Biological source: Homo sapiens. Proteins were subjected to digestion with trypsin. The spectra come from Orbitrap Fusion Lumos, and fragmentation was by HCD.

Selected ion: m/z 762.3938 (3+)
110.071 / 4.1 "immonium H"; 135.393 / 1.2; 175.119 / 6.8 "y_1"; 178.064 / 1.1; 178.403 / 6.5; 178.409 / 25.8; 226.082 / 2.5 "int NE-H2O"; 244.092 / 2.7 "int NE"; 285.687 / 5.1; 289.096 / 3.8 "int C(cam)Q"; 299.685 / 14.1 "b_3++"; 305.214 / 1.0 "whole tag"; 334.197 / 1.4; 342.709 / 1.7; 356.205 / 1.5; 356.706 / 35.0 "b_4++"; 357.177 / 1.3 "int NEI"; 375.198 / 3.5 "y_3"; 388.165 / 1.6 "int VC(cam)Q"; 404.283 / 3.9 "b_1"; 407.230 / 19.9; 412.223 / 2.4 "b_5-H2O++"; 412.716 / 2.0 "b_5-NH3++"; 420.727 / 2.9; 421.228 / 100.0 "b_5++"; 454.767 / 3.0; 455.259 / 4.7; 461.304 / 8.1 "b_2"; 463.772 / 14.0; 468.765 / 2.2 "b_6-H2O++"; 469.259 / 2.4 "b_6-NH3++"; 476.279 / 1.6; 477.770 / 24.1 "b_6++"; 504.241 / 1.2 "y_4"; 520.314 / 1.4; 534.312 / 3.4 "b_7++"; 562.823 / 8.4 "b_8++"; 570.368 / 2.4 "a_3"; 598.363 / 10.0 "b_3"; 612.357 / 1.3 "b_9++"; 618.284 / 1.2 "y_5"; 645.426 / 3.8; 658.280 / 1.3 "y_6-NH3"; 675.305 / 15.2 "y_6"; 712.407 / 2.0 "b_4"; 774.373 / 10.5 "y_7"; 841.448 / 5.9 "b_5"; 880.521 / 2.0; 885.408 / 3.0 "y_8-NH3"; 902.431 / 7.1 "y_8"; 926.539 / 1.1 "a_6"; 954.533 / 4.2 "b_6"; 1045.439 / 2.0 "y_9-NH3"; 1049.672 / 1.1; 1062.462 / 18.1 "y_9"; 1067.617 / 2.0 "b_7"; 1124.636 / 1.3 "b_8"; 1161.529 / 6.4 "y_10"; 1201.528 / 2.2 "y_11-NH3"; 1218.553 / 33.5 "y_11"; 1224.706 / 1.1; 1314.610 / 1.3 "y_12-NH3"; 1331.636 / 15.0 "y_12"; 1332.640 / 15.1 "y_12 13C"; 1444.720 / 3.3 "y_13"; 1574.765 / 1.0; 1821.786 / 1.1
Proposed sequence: (tmtpro)-VGHNEIIGVC(cam)QVGNEAER 0.99
Species: Homo sapiens
Residues the ladder does not order: A16-E17